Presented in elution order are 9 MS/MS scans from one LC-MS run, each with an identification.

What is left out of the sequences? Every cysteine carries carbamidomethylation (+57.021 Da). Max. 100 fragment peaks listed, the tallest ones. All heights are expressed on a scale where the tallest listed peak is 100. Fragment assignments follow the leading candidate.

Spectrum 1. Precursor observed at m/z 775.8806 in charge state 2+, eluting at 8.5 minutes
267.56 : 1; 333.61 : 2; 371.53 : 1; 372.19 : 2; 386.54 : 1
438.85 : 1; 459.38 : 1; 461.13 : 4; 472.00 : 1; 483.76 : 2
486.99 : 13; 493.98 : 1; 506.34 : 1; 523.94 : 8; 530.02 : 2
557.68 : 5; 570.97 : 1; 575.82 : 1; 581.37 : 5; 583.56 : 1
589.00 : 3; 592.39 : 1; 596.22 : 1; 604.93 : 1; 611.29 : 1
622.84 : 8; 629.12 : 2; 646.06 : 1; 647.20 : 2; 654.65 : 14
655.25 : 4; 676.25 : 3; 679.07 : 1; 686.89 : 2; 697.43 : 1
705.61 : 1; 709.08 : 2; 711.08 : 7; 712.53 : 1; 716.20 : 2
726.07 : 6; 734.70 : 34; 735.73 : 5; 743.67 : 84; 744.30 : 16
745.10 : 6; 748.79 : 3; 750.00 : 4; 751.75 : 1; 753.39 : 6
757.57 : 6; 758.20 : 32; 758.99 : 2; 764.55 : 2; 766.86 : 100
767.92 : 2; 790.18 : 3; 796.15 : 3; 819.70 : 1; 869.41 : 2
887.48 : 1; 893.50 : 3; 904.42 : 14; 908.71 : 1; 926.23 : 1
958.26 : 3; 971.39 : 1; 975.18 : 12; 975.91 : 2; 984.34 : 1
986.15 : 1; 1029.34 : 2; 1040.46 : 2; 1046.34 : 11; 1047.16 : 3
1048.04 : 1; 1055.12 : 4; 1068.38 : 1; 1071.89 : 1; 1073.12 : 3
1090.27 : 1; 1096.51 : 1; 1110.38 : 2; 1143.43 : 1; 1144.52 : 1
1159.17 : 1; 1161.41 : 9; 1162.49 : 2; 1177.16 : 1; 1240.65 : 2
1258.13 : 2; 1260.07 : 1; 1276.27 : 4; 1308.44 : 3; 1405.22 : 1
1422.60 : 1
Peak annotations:
ion	m/z
precursor-18^2	766.86
b7-17	744.30
y9	904.42
y13^2	654.65
b4-18	486.99
y10	975.18
y11	1046.34
y12	1161.41
y12^2	581.37
y4	461.13
b13	1276.27
y10-17	958.26
y7	676.25
y11 M+1	1047.16
y13	1308.44
y8	790.18
y12 M+1	1162.49
b6	647.20
Assignment: EIM(+15.99)DAANNSGASVKK
Est. probability: 0.99
Theoretical neutral mass: 1549.7406 Da

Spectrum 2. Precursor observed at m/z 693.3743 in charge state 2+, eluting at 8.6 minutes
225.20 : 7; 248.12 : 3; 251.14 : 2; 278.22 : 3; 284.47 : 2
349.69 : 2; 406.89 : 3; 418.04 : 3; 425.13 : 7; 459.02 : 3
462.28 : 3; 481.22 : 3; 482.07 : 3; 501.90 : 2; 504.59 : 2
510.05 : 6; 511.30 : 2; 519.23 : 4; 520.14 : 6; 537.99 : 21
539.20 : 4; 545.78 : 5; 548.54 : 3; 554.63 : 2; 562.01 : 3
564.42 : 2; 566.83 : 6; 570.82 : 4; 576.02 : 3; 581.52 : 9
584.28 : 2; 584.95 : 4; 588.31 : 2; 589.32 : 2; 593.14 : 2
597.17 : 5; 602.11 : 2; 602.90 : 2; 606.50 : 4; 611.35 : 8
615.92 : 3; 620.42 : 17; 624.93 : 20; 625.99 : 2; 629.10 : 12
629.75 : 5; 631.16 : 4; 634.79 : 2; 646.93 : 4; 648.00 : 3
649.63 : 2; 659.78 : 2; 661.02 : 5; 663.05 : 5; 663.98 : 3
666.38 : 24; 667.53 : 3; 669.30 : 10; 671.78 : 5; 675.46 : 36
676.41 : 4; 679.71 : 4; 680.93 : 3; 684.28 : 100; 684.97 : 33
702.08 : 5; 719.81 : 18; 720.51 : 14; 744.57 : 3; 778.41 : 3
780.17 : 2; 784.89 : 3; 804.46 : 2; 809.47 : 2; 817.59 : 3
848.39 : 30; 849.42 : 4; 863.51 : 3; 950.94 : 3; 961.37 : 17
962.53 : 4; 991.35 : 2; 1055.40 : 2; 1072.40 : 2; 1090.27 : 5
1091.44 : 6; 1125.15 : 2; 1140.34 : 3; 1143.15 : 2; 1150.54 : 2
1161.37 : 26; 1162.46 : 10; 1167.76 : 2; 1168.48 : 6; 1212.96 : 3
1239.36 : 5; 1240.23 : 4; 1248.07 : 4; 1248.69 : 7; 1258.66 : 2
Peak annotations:
ion	m/z
precursor-18^2	684.28
y9	848.39
y12	1161.37
b6	666.38
b5	537.99
y13^2	624.93
y10	961.37
b13^2	620.42
y8	720.51
y12 M+1	1162.46
y12^2	581.52
y13	1248.69
b4	425.13
b2	225.20
b5-18	520.14
b12	1168.48
y10 M+1	962.53
y9 M+1	849.42
b9-18	863.51
b6 M+1	667.53
Assignment: HSAEIKGGTSSIAK
Est. probability: 0.99
Theoretical neutral mass: 1384.7310 Da

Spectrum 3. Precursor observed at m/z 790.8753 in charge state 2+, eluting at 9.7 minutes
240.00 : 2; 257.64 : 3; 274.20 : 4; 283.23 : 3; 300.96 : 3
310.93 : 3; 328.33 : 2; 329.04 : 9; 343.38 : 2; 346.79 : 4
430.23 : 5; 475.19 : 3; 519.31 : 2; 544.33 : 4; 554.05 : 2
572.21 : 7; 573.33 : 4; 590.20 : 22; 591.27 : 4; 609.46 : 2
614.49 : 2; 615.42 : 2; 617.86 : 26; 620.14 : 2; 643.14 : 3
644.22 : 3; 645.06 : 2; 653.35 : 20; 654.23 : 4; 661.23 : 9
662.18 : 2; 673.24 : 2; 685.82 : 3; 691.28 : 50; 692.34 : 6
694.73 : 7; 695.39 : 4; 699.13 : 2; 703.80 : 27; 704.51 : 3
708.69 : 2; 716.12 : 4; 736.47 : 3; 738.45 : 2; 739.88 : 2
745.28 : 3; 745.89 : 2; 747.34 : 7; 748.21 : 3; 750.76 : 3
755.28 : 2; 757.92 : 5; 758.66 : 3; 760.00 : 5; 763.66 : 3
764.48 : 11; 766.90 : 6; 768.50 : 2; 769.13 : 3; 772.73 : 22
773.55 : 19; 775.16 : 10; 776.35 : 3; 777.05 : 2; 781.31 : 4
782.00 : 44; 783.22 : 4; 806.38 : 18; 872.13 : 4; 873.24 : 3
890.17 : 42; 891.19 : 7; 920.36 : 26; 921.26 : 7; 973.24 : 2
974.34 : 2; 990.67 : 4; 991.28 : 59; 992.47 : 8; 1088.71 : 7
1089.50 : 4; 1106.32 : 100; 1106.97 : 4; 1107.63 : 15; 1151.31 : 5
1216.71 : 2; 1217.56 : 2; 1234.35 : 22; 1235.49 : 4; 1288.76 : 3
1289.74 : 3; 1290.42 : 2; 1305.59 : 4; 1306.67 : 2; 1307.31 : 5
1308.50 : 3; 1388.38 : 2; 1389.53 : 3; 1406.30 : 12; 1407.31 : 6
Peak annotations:
ion	m/z
y10	1106.32
y9	991.28
y6	691.28
precursor-18^2	782.00
b9	890.17
y13^2 or b14^2	703.80
y8	920.36
y11^2	617.86
y11	1234.35
y5 or b6	590.20
y12^2	653.35
y7	806.38
b14 or y13	1406.30
b8	775.16
b4-18	329.04
b7	661.23
y9 M+1	992.47
b9 M+1	891.19
y8 M+1	921.26
y6 M+1	692.34
y4	430.23
b11	1151.31
b13	1307.31
y11 M+1	1235.49
y12	1305.59
y2	274.20
b9-18	872.13
b8 M+1	776.35
b13 M+1	1308.50
b7-18	643.14
b5	475.19
y12 M+1	1306.67
b13-17	1290.42
b7 M+1	662.18
Assignment: SSTAKDANDTCGVVR
Est. probability: 0.99
Theoretical neutral mass: 1579.7260 Da

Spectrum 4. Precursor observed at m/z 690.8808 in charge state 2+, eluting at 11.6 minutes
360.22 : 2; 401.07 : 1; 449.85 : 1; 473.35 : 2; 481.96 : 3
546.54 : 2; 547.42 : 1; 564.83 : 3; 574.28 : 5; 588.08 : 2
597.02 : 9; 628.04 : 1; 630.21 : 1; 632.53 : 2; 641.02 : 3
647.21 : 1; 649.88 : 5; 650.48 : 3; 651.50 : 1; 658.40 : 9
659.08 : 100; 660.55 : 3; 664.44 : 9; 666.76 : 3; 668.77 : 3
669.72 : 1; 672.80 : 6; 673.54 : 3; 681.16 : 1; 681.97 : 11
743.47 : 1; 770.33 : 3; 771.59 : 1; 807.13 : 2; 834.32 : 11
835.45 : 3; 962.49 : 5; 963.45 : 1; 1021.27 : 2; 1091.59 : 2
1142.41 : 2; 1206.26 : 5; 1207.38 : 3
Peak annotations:
ion	m/z
precursor-18^2	681.97
y7	834.32
y10^2	597.02
y8	962.49
y5	574.28
y7 M+1	835.45
y8^2	481.96
y3	360.22
b7	807.13
b9	1021.27
y8 M+1	963.45
Assignment: STTEKM(+15.99)ITLGKR
Est. probability: 0.99
Theoretical neutral mass: 1379.7443 Da

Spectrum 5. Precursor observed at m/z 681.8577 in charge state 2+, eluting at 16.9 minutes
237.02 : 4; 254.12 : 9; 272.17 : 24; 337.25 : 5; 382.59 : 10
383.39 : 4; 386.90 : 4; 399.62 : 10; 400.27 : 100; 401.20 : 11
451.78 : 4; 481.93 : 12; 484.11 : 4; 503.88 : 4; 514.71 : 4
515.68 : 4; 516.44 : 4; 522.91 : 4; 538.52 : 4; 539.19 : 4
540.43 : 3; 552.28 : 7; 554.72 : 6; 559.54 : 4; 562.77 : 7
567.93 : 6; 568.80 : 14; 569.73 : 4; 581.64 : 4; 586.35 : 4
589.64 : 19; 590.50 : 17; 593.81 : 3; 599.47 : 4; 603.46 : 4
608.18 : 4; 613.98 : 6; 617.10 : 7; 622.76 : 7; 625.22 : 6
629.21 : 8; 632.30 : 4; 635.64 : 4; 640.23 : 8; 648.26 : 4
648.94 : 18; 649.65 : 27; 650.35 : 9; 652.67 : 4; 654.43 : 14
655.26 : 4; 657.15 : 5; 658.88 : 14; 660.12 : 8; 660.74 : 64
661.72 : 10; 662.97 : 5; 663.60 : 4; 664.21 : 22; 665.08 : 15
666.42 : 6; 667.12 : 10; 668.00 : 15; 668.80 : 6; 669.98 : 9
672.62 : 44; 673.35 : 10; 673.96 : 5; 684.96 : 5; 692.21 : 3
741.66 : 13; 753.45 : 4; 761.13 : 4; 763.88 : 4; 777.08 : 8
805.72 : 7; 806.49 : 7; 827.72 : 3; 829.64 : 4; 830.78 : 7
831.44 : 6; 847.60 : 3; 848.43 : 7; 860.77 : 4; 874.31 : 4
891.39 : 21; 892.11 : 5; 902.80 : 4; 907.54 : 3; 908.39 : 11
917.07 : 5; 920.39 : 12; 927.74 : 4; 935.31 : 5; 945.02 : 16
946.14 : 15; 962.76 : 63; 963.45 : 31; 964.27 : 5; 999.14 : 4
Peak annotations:
ion	m/z
y3	400.27
y8	962.76
precursor-18^2	672.62
b9	963.45
y7	891.39
y8^2	481.93
b4	401.20
b8	848.43
b8-17	831.44
b9 M+1	964.27
b6	586.35
Assignment: LATDANVYDPRK
Est. probability: 0.99
Theoretical neutral mass: 1361.6939 Da

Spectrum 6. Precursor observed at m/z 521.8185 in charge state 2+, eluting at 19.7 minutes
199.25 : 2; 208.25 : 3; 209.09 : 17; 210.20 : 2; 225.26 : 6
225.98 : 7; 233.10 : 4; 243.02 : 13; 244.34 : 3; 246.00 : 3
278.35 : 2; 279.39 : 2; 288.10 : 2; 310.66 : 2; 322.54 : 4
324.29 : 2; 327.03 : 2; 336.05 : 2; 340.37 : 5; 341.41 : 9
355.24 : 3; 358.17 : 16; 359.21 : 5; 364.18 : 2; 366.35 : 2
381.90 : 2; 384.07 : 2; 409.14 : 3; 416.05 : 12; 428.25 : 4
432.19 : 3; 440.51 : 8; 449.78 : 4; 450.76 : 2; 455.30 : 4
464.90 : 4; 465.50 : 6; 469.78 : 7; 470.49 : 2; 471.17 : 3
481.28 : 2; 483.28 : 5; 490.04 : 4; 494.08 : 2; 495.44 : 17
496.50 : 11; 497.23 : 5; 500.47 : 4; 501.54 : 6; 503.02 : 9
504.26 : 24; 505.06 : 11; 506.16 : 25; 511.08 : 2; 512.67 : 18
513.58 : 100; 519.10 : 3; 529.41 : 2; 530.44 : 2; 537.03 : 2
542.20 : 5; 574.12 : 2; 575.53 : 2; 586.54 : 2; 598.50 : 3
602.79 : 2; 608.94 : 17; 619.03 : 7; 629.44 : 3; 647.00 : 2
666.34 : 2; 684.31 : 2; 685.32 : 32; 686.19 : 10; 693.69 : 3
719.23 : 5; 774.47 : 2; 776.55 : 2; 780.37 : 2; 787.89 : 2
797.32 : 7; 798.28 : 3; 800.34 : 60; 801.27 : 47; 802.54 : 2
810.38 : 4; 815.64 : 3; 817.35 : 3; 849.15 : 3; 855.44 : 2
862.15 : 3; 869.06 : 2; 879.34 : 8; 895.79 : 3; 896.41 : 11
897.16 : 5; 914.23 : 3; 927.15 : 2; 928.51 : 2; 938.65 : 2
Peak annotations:
ion	m/z
precursor-17^2	513.58
y8	800.34
y7	685.32
precursor-18^2	512.67
b3	358.17
b2	243.02
y4	416.05
b9	896.41
y7 M+1	686.19
b9-17	879.34
b8	797.32
b2-17	225.98
y2	246.00
b8 M+1	798.28
b7	684.31
b7-18	666.34
Assignment: NKDGVIGIVK
Est. probability: 0.99
Theoretical neutral mass: 1041.6182 Da

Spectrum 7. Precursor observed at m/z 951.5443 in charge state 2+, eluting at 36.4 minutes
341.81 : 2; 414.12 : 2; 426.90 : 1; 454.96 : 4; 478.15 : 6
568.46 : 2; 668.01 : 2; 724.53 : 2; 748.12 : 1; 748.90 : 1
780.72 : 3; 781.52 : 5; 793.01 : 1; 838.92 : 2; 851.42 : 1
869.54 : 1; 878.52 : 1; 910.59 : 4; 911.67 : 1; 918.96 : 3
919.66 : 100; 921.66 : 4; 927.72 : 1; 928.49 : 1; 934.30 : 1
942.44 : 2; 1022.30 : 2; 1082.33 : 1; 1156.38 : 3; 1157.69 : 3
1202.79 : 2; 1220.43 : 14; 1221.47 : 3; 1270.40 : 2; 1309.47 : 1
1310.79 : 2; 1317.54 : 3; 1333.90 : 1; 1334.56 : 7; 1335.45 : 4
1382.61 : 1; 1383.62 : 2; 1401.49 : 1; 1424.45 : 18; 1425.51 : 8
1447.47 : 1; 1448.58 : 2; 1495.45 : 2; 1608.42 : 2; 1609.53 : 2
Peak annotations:
ion	m/z
b13	1424.45
y11	1220.43
b13 M+1	1425.51
y12	1334.56
y4	478.15
y12 M+1	1335.45
b4	454.96
y14^2	780.72
y11 M+1	1221.47
y12-17	1317.54
y12^2	668.01
b14	1495.45
precursor-18^2	942.44
Assignment: LIDIINPTTKTVDALM(+15.99)K
Est. probability: 0.99
Theoretical neutral mass: 1901.0544 Da

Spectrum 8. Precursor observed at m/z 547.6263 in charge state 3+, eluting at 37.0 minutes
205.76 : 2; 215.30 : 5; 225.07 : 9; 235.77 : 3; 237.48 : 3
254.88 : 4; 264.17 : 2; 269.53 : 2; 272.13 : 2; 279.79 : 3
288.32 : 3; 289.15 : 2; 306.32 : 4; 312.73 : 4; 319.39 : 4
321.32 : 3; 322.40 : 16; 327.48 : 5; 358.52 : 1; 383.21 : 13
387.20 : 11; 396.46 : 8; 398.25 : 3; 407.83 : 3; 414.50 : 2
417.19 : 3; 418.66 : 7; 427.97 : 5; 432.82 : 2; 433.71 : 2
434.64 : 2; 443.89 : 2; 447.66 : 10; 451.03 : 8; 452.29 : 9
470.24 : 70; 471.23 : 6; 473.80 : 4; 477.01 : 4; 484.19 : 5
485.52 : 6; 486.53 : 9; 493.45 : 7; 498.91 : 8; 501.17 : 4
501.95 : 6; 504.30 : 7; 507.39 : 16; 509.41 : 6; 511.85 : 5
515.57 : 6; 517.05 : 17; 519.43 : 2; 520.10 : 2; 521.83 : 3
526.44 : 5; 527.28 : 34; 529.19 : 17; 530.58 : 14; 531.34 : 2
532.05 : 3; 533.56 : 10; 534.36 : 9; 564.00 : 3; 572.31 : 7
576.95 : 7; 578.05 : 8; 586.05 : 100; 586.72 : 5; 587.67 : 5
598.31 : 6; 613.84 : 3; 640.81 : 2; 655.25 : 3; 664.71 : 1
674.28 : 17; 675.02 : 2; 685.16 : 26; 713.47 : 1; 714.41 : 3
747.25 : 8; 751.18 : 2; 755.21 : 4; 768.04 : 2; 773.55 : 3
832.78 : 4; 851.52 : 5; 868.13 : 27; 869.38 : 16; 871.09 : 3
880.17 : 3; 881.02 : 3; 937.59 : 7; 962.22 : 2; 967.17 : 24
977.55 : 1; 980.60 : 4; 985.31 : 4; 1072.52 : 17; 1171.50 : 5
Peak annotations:
ion	m/z
b12^2	586.05
y4	470.24
y5	527.28
b9	868.13
b14^2	685.16
y6	674.28
y7^2	387.20
y4-18	452.29
b5	598.31
y4 M+1	471.23
b12	1171.50
b6	655.25
y2	272.13
Assignment: SPQWVGGGVVFGPTPR
Est. probability: 0.99
Theoretical neutral mass: 1639.8471 Da

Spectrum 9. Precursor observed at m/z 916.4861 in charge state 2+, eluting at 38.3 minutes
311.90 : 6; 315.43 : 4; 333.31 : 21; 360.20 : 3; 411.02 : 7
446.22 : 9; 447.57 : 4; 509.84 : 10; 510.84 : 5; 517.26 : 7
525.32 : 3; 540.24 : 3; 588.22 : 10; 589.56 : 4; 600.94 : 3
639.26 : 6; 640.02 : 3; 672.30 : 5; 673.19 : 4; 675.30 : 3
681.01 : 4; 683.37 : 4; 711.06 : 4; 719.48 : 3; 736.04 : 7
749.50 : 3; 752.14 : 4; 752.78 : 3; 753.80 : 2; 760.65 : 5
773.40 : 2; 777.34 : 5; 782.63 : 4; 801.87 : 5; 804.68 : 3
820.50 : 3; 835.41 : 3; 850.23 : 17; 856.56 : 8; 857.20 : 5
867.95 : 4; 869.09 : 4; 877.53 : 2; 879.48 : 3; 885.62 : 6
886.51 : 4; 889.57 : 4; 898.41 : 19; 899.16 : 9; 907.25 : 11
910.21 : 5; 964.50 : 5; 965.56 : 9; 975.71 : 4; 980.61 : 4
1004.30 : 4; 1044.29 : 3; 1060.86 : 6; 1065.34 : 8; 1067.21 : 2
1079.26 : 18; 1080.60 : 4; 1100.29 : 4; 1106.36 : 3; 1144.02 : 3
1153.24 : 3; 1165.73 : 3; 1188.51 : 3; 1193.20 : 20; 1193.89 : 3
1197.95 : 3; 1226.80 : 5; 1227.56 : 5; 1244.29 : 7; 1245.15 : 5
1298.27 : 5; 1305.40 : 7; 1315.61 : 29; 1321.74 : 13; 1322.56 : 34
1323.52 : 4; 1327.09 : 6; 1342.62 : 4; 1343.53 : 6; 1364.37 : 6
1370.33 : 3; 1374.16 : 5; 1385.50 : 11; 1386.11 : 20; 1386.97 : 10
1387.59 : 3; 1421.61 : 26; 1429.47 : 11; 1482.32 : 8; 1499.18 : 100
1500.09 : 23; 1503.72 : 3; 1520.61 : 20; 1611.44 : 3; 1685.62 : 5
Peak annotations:
ion	m/z
y12	1322.56
b12	1315.61
y13	1421.61
y3	333.31
y14	1520.61
y10 or b10-18	1079.26
y8 or b8-18	850.23
precursor-18^2	907.25
y6	588.22
b9-17	965.56
y4	446.22
y5	517.26
b6	639.26
b10-17	1080.60
y12 M+1	1323.52
y14-17	1503.72
Assignment: VLVVVENDNDFAALSAR
Est. probability: 0.99
Theoretical neutral mass: 1830.9476 Da

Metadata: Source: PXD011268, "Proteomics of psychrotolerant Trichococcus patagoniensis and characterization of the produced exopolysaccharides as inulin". The biological material was derived from Trichococcus patagoniensis. Conditions of this sample: strain: DSM 18806T; material: cells; treatment: growth at 0 °C; extract: French press lysate, in-gel tryptic digest; fraction: gel slice d. Peptides were generated by digestion with trypsin. Which instrument and fragmentation? LTQ Orbitrap and CID. Low-resolution MS/MS; allow 0.5 m/z on fragment masses.